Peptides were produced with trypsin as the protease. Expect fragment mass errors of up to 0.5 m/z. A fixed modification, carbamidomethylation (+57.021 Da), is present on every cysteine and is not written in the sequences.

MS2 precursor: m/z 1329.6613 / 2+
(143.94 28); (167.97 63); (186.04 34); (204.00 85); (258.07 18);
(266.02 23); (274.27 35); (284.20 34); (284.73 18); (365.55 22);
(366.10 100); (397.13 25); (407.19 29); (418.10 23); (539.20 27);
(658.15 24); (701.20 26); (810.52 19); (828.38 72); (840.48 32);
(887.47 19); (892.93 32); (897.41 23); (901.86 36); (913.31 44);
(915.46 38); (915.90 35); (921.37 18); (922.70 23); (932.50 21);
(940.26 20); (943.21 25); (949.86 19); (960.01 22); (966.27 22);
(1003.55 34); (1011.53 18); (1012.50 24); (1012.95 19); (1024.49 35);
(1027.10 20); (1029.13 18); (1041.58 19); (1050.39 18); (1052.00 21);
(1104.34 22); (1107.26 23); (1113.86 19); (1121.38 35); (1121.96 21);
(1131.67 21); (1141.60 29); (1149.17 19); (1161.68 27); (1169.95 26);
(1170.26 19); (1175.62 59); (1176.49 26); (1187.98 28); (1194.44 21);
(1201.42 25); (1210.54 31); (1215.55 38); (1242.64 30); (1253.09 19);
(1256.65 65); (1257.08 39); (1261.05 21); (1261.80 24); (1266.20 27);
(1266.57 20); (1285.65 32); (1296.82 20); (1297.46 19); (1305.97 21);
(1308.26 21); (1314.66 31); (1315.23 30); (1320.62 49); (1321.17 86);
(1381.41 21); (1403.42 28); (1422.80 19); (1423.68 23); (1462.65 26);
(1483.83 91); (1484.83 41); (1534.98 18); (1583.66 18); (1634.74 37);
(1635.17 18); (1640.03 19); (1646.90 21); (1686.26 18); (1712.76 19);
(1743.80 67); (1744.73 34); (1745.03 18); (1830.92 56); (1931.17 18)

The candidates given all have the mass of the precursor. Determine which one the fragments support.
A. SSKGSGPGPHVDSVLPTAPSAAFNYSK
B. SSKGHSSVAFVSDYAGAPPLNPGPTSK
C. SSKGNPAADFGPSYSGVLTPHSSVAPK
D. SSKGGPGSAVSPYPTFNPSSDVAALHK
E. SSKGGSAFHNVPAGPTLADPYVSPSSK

It's D: SSKGGPGSAVSPYPTFNPSSDVAALHK.

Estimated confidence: 99%
Labelled peaks:
y2: 284.20
y3: 397.13
y5: 539.20
b8: 658.15
b10-H2O: 810.52
b10: 828.38
y8: 840.48
a11: 887.47
b11-H2O: 897.41
b11: 915.46
y17^2: 915.90
b12: 1012.50
y10: 1024.49
b24^2: 1131.67
b13: 1175.62
b13 iso1: 1176.49
y25^2: 1242.64
b26^2: 1256.65
y12: 1285.65
parent-H2O^2: 1320.62
y14: 1483.83
y14 iso1: 1484.83
b17: 1634.74
y15: 1646.90
y16: 1743.80
y16 iso1: 1744.73
y17: 1830.92